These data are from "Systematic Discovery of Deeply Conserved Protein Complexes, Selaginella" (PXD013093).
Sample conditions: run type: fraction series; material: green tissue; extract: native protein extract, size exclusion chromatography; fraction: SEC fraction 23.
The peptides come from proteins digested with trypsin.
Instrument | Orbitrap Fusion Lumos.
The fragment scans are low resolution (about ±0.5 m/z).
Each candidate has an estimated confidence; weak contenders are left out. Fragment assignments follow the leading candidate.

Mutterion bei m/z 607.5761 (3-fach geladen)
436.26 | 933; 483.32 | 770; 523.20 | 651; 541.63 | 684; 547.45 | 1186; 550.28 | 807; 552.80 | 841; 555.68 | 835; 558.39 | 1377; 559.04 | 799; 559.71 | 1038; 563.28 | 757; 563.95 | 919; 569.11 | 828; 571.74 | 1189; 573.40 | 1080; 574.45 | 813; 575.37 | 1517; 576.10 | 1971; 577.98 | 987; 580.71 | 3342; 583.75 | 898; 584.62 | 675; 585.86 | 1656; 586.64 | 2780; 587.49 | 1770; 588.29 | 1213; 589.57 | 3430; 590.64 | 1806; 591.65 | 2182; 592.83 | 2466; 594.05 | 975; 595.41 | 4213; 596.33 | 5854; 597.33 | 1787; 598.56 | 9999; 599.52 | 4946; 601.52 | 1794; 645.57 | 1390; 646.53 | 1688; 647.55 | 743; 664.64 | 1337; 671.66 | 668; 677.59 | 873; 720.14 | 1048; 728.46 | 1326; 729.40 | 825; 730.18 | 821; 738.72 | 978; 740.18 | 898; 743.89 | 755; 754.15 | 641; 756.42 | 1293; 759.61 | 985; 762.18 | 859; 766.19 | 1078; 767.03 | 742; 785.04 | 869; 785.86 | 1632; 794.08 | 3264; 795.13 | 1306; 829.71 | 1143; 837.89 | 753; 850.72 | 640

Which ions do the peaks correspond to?
756.42 is y6; 596.33 is y10(2+); 794.08 is y13(2+); 837.89 is b14(2+)

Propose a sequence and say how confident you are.
* YAEEHGYTNM[Oxidation]EDAM[Oxidation]K, 98%

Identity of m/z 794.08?
m/z 794.08 represents y13(2+), namely the last 13 residues (EEHGYTNMEDAMK), charge 2+.

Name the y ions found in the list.
y6, y10 and y13.

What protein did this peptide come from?
Uncharacterized protein (SELMODRAFT_120890, D8SMR4), residues 569 to 583 (other genes whose proteins hold it: 2).

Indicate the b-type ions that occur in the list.
b14.